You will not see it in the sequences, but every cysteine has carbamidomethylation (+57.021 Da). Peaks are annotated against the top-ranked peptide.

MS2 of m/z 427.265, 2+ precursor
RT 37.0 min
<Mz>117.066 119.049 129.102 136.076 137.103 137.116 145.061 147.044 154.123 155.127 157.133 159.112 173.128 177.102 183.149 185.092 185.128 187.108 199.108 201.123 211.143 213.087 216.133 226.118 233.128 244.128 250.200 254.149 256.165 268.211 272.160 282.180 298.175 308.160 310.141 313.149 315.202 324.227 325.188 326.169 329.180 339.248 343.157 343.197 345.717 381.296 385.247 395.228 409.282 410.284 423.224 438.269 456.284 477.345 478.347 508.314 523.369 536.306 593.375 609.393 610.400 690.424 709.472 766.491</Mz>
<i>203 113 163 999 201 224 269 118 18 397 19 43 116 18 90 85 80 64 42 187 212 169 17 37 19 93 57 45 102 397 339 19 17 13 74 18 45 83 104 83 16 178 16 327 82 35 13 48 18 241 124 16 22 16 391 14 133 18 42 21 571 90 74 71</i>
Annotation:
- 155.127: y1
- 268.211: y2
- 339.248: y3
- 410.284: y4
- 523.369: y5
- 610.400: y6
- 709.472: y7
- 766.491: y8
- 145.061: b2
- 244.128: b3
- 137.116: y1-H2O
- 250.200: y2-H2O
- 593.375: y6-NH3
- 226.118: b3-H2O
- 313.149: b4-H2O
- 117.066: a2
- 216.133: a3
- 254.149: int. SLA-H2O
- 256.165: int. LAA
- 272.160: int. SLA
- 343.197: int. SLAA
Putative IDs:
1. SGVSLAALK(+8): 99%
Calculated mass: 852.5160 Da
Intensity explained: 48%
Bond coverage: 8 of 8
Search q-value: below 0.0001
Neutral mass: 852.515 Da
Order taken from the database: none

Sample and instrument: The specimen is from Homo sapiens. Digestion was done with trypsin. Spectra from Q Exactive, fragmentation method HCD.